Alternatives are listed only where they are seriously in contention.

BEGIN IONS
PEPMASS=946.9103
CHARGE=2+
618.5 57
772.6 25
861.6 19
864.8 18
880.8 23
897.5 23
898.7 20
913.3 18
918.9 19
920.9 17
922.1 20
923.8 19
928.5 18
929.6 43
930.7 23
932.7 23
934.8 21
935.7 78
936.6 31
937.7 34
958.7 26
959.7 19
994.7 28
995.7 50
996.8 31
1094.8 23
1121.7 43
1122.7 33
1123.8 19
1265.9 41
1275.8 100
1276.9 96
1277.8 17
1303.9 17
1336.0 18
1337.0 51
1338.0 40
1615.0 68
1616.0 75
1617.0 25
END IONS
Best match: none found

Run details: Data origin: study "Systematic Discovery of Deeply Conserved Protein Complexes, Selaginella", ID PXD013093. organism=Selaginella moellendorffii. Experimental condition: run type: fraction series; material: green tissue; extract: native protein extract, size exclusion chromatography; fraction: SEC fraction 23. Protein cleavage by trypsin. The spectra were recorded on Orbitrap Fusion Lumos. Fragment masses are of low resolution, good to about 0.5 m/z.